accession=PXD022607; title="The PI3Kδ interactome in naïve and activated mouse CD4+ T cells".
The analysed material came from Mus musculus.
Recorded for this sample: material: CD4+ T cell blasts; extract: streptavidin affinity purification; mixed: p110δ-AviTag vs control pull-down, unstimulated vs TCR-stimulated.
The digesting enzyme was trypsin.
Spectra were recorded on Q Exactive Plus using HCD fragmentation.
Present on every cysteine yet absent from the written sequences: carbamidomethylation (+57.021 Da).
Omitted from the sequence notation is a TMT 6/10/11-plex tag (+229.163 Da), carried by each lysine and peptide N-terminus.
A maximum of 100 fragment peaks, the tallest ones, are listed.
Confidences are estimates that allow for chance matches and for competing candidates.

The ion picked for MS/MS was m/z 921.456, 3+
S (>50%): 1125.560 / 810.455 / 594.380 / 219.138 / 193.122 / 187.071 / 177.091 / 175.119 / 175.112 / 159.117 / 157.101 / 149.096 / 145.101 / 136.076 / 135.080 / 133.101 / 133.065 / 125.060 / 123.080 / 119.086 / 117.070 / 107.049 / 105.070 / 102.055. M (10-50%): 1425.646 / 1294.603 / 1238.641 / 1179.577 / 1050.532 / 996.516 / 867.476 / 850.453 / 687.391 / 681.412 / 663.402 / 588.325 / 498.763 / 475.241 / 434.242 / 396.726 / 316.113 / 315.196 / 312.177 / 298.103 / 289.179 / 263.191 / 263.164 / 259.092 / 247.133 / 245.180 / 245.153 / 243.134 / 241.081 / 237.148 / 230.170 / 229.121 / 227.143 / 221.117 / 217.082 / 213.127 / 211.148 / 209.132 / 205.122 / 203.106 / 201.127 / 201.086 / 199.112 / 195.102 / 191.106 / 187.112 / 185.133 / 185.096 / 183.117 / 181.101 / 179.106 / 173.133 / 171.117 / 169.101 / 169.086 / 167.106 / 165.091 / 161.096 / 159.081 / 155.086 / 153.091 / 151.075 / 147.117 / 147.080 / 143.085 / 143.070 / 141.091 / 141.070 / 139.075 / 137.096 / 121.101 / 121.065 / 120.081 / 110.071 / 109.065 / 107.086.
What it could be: {"GPPLSEGEELVMDEEAYVLYHR": "very strong"}
Share of listed intensity explained: 26%
Cleavages seen: 17 of 21
Protein match: Glutamate-rich WD repeat-containing protein 1 (Grwd1, Q810D6)
Protein positions: 38-59
Taxon: Mus musculus
Observed mass: 2761.346 Da
Order taken from the database: G1-L4, E15-A16
Assigned peaks:
175.119 → y(1) +R
312.177 → y(2) +H
475.241 → y(3) +Y
588.325 → y(4) +L
687.391 → y(5) +V
850.453 → y(6) +Y
1050.532 → y(8) +EA
1179.577 → y(9) +E
1294.603 → y(10) +D
1425.646 → y(11) +M
594.380 → b(4)
681.412 → b(5) +S
810.455 → b(6) +E
867.476 → b(7) +G
996.516 → b(8) +E
1125.560 → b(9) +E
1238.641 → b(10) +L
663.402 → b(5)-H2O
298.103 → internal-EGE-H2O
316.113 → internal-EGE
102.055 → imm. E
110.071 → imm. H
136.076 → imm. Y
230.170 → tag ion